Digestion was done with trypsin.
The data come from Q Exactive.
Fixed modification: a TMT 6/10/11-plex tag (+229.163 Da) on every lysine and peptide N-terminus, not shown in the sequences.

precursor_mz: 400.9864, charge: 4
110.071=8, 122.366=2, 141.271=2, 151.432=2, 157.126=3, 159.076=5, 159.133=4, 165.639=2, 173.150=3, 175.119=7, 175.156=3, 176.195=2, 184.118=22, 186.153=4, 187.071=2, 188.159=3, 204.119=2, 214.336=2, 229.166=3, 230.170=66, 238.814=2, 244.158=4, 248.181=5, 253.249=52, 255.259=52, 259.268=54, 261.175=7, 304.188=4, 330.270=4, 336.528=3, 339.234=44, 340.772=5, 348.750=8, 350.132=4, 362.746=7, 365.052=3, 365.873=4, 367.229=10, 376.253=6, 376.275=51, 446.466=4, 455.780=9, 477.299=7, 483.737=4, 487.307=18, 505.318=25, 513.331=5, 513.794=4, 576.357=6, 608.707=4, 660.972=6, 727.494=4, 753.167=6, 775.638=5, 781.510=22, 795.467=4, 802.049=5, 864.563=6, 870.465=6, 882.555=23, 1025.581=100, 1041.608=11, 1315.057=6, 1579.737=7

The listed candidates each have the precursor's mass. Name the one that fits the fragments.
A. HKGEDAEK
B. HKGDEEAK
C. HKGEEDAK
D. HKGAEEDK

A fits best. The b and y ion matches total 11 for A, 8 for B, 8 for C and 6 for D.

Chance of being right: 0.99
Fragment annotation: 110.071 Imm-H; 159.076 internal GE-CO; 184.118 b1++; 187.071 internal GE; 230.170 cleaved tag; 244.158 y2-H2O++; 261.175 b3+++; 304.188 b4+++; 339.234 a1; 362.746 b2++; 367.229 b1; 376.275 y1; 455.780 b4++; 487.307 y2-H2O; 505.318 y2; 576.357 y3; 781.510 b3; 1025.581 b5